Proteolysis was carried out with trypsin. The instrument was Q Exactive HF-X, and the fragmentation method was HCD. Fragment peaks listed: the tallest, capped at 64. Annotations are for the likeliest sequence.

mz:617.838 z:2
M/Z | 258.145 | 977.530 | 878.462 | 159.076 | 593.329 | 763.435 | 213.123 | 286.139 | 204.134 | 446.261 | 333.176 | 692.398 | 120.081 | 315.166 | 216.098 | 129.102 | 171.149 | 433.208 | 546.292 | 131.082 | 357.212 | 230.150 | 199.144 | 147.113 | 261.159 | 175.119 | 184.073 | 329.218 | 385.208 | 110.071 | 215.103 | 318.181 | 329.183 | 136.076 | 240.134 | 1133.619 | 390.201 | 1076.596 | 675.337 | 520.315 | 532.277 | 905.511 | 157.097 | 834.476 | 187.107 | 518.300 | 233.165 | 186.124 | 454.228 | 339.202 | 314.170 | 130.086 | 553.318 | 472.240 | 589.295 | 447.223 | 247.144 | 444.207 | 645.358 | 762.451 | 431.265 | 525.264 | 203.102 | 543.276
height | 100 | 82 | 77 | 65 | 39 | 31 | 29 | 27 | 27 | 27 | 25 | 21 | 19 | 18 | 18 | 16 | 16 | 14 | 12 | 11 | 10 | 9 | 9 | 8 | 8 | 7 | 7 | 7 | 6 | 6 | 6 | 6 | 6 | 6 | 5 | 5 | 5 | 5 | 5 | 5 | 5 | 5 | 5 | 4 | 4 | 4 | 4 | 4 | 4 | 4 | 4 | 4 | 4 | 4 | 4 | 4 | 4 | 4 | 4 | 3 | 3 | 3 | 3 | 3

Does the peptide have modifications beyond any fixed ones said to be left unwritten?
No, none.

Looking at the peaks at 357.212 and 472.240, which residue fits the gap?
Gap: 115.028 | Match: aspartate (D) | Residue mass: 115.027

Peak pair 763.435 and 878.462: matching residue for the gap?
Subtraction gives 115.027, which matches the residue mass of aspartate (D) (115.027).

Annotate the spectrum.
258.145: b3 | 977.530: y9 | 878.462: y8 | 159.076: b2 | 593.329: y5 | 763.435: y7 | 286.139: int(VDA) | 204.134: y2 | 446.261: y4 | 333.176: y3 | 692.398: y6 | 120.081: immonium F | 315.166: y3-H2O | 129.102: y1-H2O | 171.149: int(VV-CO) | 433.208: int(DAVF) | 131.082: a2 | 357.212: b4 | 230.150: a3 | 199.144: int(VV) | 147.113: y1 | 261.159: int(FL) | 329.218: a4 | 385.208: int(VVDA) | 215.103: int(VD) | 318.181: int(AVF) | 240.134: b3-H2O | 1133.619: y11 | 390.201: int(FLE) | 1076.596: y10 | 157.097: int(GV) | 187.107: y2-NH3 | 233.165: int(FL-CO) | 186.124: y2-H2O | 454.228: b5-H2O | 339.202: b4-H2O | 314.170: int(VVD) | 130.086: y1-NH3 | 472.240: b5 | 447.223: int(FLEG) | 247.144: int(VF) | 431.265: int(AVFL) | 525.264: b6-H2O | 543.276: b6

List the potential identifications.
TGVVDAVFLEGK
P(correct): 99%

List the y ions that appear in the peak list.
y1, y2, y3, y4, y5, y6, y7, y8, y9, y10 and y11.

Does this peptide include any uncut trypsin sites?
Zero missed sites.

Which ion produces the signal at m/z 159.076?
The peak at m/z 159.076 comes from b2, that is, the first 2 residues (TG), charge 1+.